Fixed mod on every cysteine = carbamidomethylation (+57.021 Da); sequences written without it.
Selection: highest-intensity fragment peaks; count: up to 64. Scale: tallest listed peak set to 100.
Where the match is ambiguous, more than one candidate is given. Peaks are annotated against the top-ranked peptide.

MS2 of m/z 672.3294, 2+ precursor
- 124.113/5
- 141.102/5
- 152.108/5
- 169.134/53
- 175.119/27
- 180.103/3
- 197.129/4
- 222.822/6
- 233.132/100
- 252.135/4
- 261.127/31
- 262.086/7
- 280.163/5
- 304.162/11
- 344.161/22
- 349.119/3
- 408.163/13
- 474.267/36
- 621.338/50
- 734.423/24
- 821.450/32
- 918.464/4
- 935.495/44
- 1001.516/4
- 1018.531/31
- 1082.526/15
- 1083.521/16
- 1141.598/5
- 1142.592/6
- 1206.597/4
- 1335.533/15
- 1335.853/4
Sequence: no peptide assigned
Measured neutral mass: 1342.644 Da

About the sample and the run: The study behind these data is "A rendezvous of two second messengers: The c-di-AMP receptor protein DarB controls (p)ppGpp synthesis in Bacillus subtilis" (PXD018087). Sample organism: Bacillus subtilis subsp. subtilis str. 168. Sample details: strain: 168; material: affinity pull-down eluate; extract: SDS-PAGE gel band, in-gel trypsin digest. The peptides result from digestion with trypsin. The technique used to fragment the peptides was HCD.